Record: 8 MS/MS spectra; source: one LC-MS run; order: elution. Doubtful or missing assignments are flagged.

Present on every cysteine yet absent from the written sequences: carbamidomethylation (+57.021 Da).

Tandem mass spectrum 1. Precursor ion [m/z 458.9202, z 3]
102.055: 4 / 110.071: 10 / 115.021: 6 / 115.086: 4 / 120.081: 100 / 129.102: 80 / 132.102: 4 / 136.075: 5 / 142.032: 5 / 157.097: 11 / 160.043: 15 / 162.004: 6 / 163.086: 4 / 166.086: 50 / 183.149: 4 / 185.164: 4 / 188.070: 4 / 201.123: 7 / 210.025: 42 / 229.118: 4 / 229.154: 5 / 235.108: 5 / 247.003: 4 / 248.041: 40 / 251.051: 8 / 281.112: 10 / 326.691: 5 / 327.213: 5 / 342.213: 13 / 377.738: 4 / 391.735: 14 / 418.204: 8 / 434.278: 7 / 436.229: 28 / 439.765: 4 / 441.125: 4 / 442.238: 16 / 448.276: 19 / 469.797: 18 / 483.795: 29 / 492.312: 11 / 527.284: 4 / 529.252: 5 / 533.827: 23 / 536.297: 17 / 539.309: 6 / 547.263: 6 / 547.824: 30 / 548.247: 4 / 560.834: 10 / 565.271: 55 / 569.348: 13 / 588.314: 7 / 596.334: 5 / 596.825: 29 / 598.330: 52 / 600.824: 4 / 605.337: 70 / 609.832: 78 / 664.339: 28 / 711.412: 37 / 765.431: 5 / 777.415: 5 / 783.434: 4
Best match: GVGRIDIVENRF, probability 99%
Theoretical neutral mass: 1373.7415 Da | Intensity explained: 61% | Protein match: Argininosuccinate synthase (ASS1, P00966) | Location: 262-273
Peak assignments: imm. F = 120.08 | a(2) = 129.10 | y(10)(2+) = 609.83 | b(11)(2+) = 605.34 | y(4) = 565.27 | b(6) = 598.33 | y(1) = 166.09 | b(7) = 711.41 | b(11)-NH3(2+) = 596.83 | y(5) = 664.34 | y(3) = 436.23 | internal GRID = 442.24 | b(2) = 157.10 | internal ID-CO = 201.12 | y(4)-H2O = 547.26 | y(6) = 777.42 | b(11)-H2O(2+) = 596.33 | internal GRI = 327.21 | y(10)-H2O(2+) = 600.82 | b(10)(2+) = 527.28 | y(4)-NH3 = 548.25 | internal ID = 229.12 | imm. E = 102.06

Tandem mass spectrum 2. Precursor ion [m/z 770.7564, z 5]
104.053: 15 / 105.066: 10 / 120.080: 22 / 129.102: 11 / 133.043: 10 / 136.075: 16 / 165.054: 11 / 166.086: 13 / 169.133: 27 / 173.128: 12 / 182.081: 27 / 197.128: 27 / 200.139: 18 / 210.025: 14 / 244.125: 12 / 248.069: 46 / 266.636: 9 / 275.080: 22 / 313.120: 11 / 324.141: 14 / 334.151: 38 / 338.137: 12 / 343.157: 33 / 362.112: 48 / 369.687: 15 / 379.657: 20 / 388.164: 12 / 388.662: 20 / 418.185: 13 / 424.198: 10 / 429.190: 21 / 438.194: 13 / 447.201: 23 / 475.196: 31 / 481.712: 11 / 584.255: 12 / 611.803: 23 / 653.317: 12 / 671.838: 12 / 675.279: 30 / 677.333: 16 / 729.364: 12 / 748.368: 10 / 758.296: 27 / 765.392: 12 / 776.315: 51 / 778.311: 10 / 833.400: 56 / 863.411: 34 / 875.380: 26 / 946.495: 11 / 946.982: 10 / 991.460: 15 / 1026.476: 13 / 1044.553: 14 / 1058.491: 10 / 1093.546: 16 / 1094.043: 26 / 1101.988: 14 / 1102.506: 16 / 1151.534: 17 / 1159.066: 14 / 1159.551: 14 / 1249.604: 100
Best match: CRTPCTVSCNIPVVSGKECEEIIRKGGETSEMY at M+3, probability 50%; or CRTPCTVSCN[Deamidated]IPVVSGKECEEIIRKGGETSEMY at M+2, probability 40%
Either deamidation, or the instrument picked a heavier isotope.
Protein match: Fibrinogen beta chain (FGB, P02675) | Location: 223-255
Peak assignments (top candidate): y(22)(2+) = 1249.60 | y(22)(3+) = 833.40 | b(6) = 776.32 | internal SCN = 362.11 | internal SC = 248.07 | internal SCNI = 475.20 | b(6)-H2O = 758.30 | y(1) = 182.08 | internal PV = 197.13 | internal PV-CO = 169.13 | b(7) = 875.38 | internal CN = 275.08 | b(7)-H2O(2+) = 429.19 | b(6)(2+) = 388.66 | b(6)-H2O(2+) = 379.66 | y(20)(2+) = 1151.53 | imm. Y = 136.08 | imm. M = 104.05 | y(26)(3+) = 991.46 | y(19)(2+) = 1101.99 | b(3) = 418.19 | b(7)(2+) = 438.19 | b(5)(2+) = 338.14 | internal CNI = 388.16 | b(8)(2+) = 481.71 | y(2) = 313.12 | a(1) = 133.04 | y(18)(2+) = 1058.49

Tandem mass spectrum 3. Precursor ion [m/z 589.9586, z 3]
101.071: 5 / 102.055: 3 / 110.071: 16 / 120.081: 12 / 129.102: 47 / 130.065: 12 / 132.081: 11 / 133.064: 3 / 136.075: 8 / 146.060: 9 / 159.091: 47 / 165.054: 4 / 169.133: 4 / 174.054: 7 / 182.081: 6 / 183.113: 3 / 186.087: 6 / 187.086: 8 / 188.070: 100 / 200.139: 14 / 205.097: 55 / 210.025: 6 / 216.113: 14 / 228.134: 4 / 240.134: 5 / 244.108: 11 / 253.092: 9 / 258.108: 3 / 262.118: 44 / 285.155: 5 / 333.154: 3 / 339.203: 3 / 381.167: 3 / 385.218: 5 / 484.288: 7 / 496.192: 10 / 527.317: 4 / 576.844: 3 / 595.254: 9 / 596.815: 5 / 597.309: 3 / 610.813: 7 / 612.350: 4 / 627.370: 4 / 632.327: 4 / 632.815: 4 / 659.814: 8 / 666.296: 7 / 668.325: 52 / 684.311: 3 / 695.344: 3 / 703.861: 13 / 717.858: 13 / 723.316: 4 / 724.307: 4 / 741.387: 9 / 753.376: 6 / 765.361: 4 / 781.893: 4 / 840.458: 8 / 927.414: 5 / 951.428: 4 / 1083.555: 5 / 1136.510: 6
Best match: AKGQVQEVGWHDVAGW at M+1, probability 99%
Theoretical neutral mass: 1765.8536 Da | Intensity explained: 57% | Protein match: ATP-dependent 6-phosphofructokinase, liver type (PFKL, P17858) | Location: 443-458
Peak assignments: y(1) = 205.10 | b(12)(2+) = 668.33 | imm. W = 159.09 | y(2) = 262.12 | imm. H = 110.07 | b(2) = 200.14 | b(13)(2+) = 717.86 | b(3)-H2O(2+) = 120.08 | y(2)-H2O = 244.11 | internal GWHD = 496.19 | b(7) = 741.39 | internal HD = 253.09 | b(12)-NH3(2+) = 659.81 | b(8) = 840.46 | y(1)-H2O = 187.09 | b(5) = 484.29 | b(11)(2+) = 610.81 | y(6)-H2O = 666.30 | b(14)(2+) = 753.38 | internal GQ = 186.09 | imm. Q = 101.07 | b(10) = 1083.56 | y(8) = 927.41 | b(3)-NH3 = 240.13 | b(4) = 385.22 | internal GQV = 285.16 | internal QV = 228.13 | b(6) = 612.35 | b(15)(2+) = 781.89 | y(6) = 684.31 | b(2)-NH3 = 183.11 | internal QE = 258.11 | y(3) = 333.15 | internal GWH = 381.17 | imm. E = 102.06

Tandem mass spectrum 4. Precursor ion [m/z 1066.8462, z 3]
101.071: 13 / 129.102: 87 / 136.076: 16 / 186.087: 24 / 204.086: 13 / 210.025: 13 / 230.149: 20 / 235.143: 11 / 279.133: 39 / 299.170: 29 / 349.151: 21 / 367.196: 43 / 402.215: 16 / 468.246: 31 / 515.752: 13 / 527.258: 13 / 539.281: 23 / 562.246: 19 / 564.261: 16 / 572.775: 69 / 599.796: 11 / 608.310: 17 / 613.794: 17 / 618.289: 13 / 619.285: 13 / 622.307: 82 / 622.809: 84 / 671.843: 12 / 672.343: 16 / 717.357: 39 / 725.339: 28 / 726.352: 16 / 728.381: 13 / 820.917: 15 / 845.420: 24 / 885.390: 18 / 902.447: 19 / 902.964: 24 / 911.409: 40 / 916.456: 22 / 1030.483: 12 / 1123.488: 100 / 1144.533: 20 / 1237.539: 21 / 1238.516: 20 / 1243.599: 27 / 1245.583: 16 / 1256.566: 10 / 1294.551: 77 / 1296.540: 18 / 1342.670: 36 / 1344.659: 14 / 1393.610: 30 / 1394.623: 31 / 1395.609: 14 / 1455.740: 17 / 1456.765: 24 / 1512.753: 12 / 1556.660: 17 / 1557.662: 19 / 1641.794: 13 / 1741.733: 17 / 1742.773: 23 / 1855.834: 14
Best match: KCISEVQANNVVLGQYVGNPDGEGEATKGY at M+2, probability 99%
Theoretical neutral mass: 3195.5143 Da | Intensity explained: 73% | Protein match: Glucose-6-phosphate 1-dehydrogenase (G6PD, P11413) | Location: 293-322
Peak assignments: y(11) = 1123.49 | b(11)(2+) M+1 = 622.81 | b(11)(2+) = 622.31 | y(13) = 1294.55 | b(10)(2+) = 572.78 | y(3) = 367.20 | y(9) = 911.41 | b(6) = 717.36 | b(12) = 1342.67 | y(14) M+1 = 1394.62 | y(4) = 468.25 | y(14) = 1393.61 | internal VQA = 299.17 | y(7) = 725.34 | b(11) = 1243.60 | internal AN = 186.09 | b(7) = 845.42 | y(5) = 539.28 | b(8) = 916.46 | internal GQY = 349.15 | y(12) = 1237.54 | internal TK = 230.15 | b(10) = 1144.53 | y(11)(2+) = 562.25 | b(16)(2+) = 902.45 | y(15) M+1 = 1557.66 | y(17) = 1741.73 | b(11)-NH3(2+) = 613.79 | b(13) = 1455.74 | y(15) = 1556.66 | b(3) = 402.22 | b(10)-NH3(2+) = 564.26 | imm. Y = 136.08 | b(12)(2+) M+1 = 672.34 | b(15)(2+) = 820.92 | imm. Q = 101.07 | b(9)(2+) = 515.75 | b(5) = 618.29 | b(13)(2+) = 728.38 | b(12)(2+) = 671.84 | b(9) = 1030.48

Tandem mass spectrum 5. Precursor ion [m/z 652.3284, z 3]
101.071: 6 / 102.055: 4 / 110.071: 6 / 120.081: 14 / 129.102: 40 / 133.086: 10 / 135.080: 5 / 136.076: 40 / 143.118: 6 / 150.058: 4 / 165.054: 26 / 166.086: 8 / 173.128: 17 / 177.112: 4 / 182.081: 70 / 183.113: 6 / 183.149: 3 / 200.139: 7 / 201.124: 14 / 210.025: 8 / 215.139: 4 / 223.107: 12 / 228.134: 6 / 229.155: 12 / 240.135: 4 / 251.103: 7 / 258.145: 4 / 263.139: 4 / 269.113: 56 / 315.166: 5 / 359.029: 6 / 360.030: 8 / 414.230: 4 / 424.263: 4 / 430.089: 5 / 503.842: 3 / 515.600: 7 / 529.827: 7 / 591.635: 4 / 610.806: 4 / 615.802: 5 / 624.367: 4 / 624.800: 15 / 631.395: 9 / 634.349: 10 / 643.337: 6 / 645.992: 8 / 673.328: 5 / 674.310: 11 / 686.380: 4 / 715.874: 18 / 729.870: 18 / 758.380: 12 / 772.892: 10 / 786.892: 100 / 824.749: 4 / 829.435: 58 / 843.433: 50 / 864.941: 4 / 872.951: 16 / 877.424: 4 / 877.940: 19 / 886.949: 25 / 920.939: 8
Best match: SSREVDRMVSTPIGGLSY at M+1, probability 90%
Theoretical neutral mass: 1952.9626 Da | Intensity explained: 56% | Protein match: Medium-chain acyl-CoA ligase ACSF2, mitochondrial (ACSF2, Q96CM8) | Location: 43-60
Peak assignments: b(15)(2+) = 786.89 | y(1) = 182.08 | y(2) = 269.11 | b(16)(2+) = 843.43 | imm. Y = 136.08 | b(17)(2+) = 886.95 | b(17)-H2O(2+) = 877.94 | b(13)(2+) = 729.87 | internal LS-CO = 173.13 | b(11)(2+) = 624.80 | internal LS = 201.12 | b(14)(2+) = 758.38 | b(6) = 674.31 | p-H2O(3+) = 645.99 | y(2)-H2O = 251.10 | internal IGG = 228.13 | internal LS-H2O = 183.11 | internal GGLS = 315.17 | b(11)-H2O(2+) = 615.80 | b(12)(2+) = 673.33 | internal GLS = 258.15 | imm. E = 102.06 | internal GLS-H2O = 240.14

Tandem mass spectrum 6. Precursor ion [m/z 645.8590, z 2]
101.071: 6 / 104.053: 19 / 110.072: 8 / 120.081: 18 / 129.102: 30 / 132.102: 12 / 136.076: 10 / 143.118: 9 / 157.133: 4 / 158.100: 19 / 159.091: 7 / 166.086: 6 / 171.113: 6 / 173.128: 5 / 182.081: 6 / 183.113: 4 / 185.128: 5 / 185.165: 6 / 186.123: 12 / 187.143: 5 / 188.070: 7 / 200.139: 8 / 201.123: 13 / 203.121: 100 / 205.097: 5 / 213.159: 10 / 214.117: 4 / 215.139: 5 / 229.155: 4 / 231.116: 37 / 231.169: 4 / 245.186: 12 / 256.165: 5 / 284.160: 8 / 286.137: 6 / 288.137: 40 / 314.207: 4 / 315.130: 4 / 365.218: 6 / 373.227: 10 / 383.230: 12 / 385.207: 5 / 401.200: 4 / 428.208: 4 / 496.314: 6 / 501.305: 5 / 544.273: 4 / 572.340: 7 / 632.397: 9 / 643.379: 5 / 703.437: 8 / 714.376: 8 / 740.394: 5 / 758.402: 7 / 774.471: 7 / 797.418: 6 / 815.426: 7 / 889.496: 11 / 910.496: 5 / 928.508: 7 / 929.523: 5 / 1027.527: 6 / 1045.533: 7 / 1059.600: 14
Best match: MVGLDAAGKTTIL at M+1, probability 99%
Theoretical neutral mass: 1288.7061 Da | Intensity explained: 51%
Peak assignments: a(2) = 203.12 | b(3) = 288.14 | b(2) = 231.12 | imm. M = 104.05 | y(11) = 1059.60 | internal GK = 186.12 | y(1) = 132.10 | y(2) = 245.19 | y(9) = 889.50 | internal GL-CO = 143.12 | y(6) = 632.40 | y(7) = 703.44 | b(11) = 1045.53 | y(8) = 774.47 | b(11)-H2O = 1027.53 | internal GL = 171.11 | internal GLD = 286.14 | internal VGLD = 385.21 | internal TI-CO = 187.14 | internal TI = 215.14 | internal DAAG = 315.13

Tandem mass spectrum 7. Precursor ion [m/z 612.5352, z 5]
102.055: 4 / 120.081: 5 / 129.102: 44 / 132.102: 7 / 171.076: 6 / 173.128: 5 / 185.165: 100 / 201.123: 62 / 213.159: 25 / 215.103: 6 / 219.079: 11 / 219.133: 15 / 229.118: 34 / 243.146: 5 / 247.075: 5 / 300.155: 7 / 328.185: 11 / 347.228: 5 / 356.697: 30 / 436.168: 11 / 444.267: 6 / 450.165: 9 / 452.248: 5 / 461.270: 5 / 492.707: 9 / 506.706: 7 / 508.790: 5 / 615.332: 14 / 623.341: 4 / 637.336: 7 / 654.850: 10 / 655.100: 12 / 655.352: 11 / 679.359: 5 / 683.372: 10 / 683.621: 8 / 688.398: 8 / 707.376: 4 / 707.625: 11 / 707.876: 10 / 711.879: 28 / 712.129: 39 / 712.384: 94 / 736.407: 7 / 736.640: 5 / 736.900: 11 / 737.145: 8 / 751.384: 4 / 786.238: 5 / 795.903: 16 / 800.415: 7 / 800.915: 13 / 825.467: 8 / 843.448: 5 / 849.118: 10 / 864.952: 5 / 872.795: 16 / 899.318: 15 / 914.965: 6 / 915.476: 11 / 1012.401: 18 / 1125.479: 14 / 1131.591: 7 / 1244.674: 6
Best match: LVDLAGSEKVSKTGAEGAVLDEAKNINKSL at M+2, probability 99%
Theoretical neutral mass: 3055.6401 Da | Intensity explained: 35%
Peak assignments: a(2) = 185.17 | y(2)-H2O = 201.12 | b(2) = 213.16 | y(26)(3+) = 872.80 | y(2) = 219.13 | b(3) = 328.19 | y(18)(2+) = 915.48 | y(25)(3+) = 849.12 | y(6) = 688.40 | internal DLA = 300.16 | y(14)(2+) = 736.41 | y(1) = 132.10 | y(10) = 1131.59 | y(8)(2+) = 444.27 | y(11) = 1244.67 | y(3) = 347.23 | y(4) = 461.27 | y(9)(2+) = 508.79 | y(17)(2+) = 864.95 | imm. E = 102.06

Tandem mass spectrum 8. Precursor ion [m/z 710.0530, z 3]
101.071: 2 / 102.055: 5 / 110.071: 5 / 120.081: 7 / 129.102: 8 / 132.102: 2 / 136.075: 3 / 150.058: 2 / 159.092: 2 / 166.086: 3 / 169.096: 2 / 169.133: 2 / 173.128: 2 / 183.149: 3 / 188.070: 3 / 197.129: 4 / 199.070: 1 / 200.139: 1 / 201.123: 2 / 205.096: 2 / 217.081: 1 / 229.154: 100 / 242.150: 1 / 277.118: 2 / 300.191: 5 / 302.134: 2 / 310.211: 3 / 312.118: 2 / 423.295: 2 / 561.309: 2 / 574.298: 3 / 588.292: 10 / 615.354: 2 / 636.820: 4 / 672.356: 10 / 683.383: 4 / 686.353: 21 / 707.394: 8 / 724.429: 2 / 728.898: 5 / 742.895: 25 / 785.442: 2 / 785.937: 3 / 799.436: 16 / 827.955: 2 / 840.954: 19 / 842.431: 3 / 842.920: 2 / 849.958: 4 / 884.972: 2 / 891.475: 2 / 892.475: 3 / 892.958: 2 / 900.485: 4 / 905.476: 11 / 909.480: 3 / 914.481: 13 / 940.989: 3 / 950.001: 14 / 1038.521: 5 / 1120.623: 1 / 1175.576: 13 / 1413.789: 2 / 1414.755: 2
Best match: NELRVAPEEHPVLLTEAPL at M+1, probability 99%
Theoretical neutral mass: 2126.1372 Da | Intensity explained: 74%
Peak assignments: y(2) = 229.15 | b(13)(2+) = 742.90 | b(12)(2+) = 686.35 | b(15)-H2O(2+) = 840.95 | b(14)(2+) = 799.44 | b(17)(2+) = 950.00 | b(16)(2+) = 914.48 | b(10) = 1175.58 | b(16)-H2O(2+) = 905.48 | b(10)(2+) = 588.29 | b(9) = 1038.52 | imm. H = 110.07 | imm. E = 102.06 | y(3) = 300.19 | b(11)(2+) = 636.82 | b(15)(2+) = 849.96 | b(6) = 683.38 | internal PV = 197.13 | internal PVL = 310.21 | b(8) = 909.48 | b(17)-H2O(2+) = 940.99 | internal AP = 169.10 | internal PV-CO = 169.13 | internal TEA = 302.13 | y(1) = 132.10 | internal PVLL = 423.30

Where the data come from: The sample originates from Homo sapiens. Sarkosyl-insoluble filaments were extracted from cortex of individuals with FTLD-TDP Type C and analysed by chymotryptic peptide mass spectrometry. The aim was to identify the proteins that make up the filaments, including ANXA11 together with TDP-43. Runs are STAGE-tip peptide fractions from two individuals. Sample details: material: prefrontal cortex, sarkosyl-insoluble filament extract; clinical group: FTLD-TDP type C; extract: sarkosyl-insoluble, chymotrypsin digest; fraction: 4. For digestion, chymotrypsin was used. The measurements used Q Exactive Plus as the mass spectrometer and HCD for fragmentation.